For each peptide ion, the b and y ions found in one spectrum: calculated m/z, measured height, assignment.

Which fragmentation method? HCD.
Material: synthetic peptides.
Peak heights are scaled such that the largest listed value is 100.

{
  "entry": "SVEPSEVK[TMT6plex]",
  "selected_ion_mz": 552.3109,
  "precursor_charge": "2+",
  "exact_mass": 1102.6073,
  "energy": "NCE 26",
  "ions": {"187.108": [18, "b2"],"316.150": [11, "b3"],"346.213": [2, "y4^2"],"376.276": [19, "y1"],"394.739": [100, "y5^2"],"413.203": [3, "b4"],"459.261": [12, "y6^2"],"475.344": [13, "y2"],"604.387": [5, "y3"],"629.278": [1, "b6"],"691.419": [7, "y4"],"728.346": [1, "b7"],"788.472": [39, "y5"],"917.514": [3, "y6"]}
}

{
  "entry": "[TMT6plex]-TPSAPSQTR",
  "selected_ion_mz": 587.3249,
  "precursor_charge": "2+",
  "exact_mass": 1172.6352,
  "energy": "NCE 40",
  "ions": {"175.119": [59, "y1"],"276.167": [6, "y2"],"331.218": [92, "b1"],"422.220": [4, "y8^2"],"515.303": [11, "b3"],"586.340": [50, "b4"],"659.347": [9, "y6"],"746.379": [9, "y7"],"770.425": [10, "b6"],"843.432": [100, "y8"],"898.483": [5, "b7"]}
}

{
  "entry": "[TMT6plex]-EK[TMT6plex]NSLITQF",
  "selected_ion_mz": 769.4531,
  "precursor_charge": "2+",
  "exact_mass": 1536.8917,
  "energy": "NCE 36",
  "ions": {"166.086": [4, "y1"],"294.145": [4, "y2"],"359.213": [4, "b1"],"395.193": [3, "y3"],"459.276": [49, "b4^2"],"515.818": [100, "b5^2"],"572.361": [69, "b6^2"],"622.884": [44, "b7^2"],"686.914": [22, "b8^2"],"716.471": [4, "b2"],"830.514": [5, "b3"],"917.546": [20, "b4"],"1030.630": [40, "b5"],"1143.714": [24, "b6"],"1179.693": [3, "y8"],"1244.761": [8, "b7"]}
}

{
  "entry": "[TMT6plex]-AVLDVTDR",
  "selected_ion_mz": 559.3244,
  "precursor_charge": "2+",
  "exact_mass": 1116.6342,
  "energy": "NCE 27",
  "ions": {"175.119": [100, "y1"],"290.146": [2, "y2"],"301.207": [16, "b1"],"391.194": [2, "y3"],"400.276": [10, "b2"],"490.262": [98, "y4"],"513.360": [7, "b3"],"605.289": [4, "y5"],"628.387": [90, "b4"],"718.373": [5, "y6"],"727.455": [9, "b5"],"817.441": [7, "y7"],"828.503": [5, "b6"],"943.530": [33, "b7"]}
}

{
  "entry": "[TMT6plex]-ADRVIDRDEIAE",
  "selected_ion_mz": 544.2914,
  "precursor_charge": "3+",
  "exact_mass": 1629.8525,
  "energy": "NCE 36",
  "ions": {"148.060": [100, "y1"],"219.098": [83, "y2"],"286.671": [72, "b3^2"],"301.207": [8, "b1"],"336.206": [6, "b4^2"],"392.748": [8, "b5^2"],"416.234": [69, "b2"],"450.261": [89, "b6^2"],"461.224": [3, "y4"],"528.312": [8, "b7^2"],"585.825": [28, "b8^2"],"608.320": [67, "y10^2"],"650.346": [22, "b9^2"],"706.888": [14, "b10^2"],"732.352": [39, "y6"],"742.407": [8, "b11^2"],"847.379": [11, "y7"],"899.515": [6, "b6"],"960.463": [11, "y8"],"1059.532": [14, "y9"]}
}

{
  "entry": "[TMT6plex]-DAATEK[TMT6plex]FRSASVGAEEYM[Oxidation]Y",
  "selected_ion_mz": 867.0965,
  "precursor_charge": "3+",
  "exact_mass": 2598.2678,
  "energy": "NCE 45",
  "ions": {"182.081": [26, "y1"],"329.117": [21, "y2"],"345.197": [100, "b1"],"416.234": [34, "b2"],"487.271": [30, "b3"],"537.813": [19, "b6^2"],"588.319": [21, "b4"],"611.348": [11, "b7^2"],"717.362": [15, "b5"],"732.914": [8, "b9^2"],"768.433": [5, "b10^2"],"811.949": [16, "b11^2"],"861.483": [8, "b12^2"],"889.994": [33, "b13^2"],"925.512": [11, "b14^2"],"990.034": [12, "b15^2"],"1054.555": [5, "b16^2"],"1074.620": [4, "b6"]}
}

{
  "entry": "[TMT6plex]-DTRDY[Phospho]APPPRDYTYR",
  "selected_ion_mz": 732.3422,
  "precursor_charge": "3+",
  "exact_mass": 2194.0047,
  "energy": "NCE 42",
  "ions": {"175.119": [100, "y1"],"301.677": [8, "b3^2"],"338.182": [13, "y2"],"345.197": [66, "b1"],"359.190": [40, "b4^2"],"439.230": [8, "y3"],"446.245": [9, "b2"],"480.705": [22, "b5^2"],"485.741": [11, "y7^2"],"516.223": [26, "b6^2"],"534.267": [26, "y8^2"],"564.750": [28, "b7^2"],"582.793": [41, "y9^2"],"602.293": [58, "y4"],"613.276": [5, "b8^2"],"739.827": [8, "y11^2"],"797.340": [10, "y12^2"],"960.403": [4, "b5"],"1031.440": [6, "b6"],"1067.527": [3, "y8"],"1164.580": [3, "y9"]}
}